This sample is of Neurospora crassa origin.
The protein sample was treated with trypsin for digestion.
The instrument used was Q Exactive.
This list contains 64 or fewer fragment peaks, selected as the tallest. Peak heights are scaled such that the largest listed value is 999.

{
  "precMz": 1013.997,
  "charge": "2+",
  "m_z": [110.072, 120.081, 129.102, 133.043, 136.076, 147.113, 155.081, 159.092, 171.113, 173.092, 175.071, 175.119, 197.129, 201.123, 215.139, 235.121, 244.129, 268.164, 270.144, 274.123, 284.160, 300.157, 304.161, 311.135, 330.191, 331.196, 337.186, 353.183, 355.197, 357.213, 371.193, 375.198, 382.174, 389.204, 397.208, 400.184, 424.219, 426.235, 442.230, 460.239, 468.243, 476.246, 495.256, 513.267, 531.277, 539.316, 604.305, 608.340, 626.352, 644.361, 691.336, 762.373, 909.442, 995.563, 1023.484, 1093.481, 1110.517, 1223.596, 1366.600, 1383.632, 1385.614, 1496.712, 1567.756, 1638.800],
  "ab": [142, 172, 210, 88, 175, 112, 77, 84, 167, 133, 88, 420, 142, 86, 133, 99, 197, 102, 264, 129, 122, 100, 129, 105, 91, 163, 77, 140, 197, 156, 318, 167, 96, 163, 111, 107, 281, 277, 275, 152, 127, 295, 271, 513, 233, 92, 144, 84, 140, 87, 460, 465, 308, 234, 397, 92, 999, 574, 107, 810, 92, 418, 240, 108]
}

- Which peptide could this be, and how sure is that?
  1. SSLTAALC(cam)LSNFASQTAER: 99%

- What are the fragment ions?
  [(120.08, "immonium F"), (133.04, "immonium C(cam)"), (155.08, "int TA-H2O"), (173.09, "int TA"), (175.07, "b2"), (175.12, "y1"), (197.13, "int LT-H2O"), (201.12, "int SL"), (215.14, "int LT"), (244.13, "int TAA"), (270.14, "b3-H2O"), (274.12, "int LC(cam)"), (304.16, "y2"), (357.21, "int LTAA"), (371.19, "b4-H2O"), (375.20, "y3"), (389.20, "b4"), (442.23, "b5-H2O"), (460.24, "b5"), (476.25, "y4"), (513.27, "b6-H2O"), (531.28, "b6"), (604.31, "y5"), (626.35, "b7-H2O"), (644.36, "b7"), (691.34, "y6"), (762.37, "y7"), (909.44, "y8"), (1023.48, "y9"), (1093.48, "y10-NH3"), (1110.52, "y10"), (1223.60, "y11"), (1366.60, "y12-NH3"), (1383.63, "y12"), (1496.71, "y13"), (1567.76, "y14"), (1638.80, "y15")]

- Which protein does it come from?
  Actin-related protein 2/3 complex subunit 4 (NCU01918, Q7SH88), residues 14 to 32.

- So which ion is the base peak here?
  The peak at m/z 1110.517 is assigned to y10, which represents the last 10 residues (SNFASQTAER), charge 1+.

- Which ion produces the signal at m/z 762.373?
  m/z 762.373 is labelled y7, which refers to the last 7 residues (ASQTAER), charge 1+.

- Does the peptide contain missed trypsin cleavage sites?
  It has none.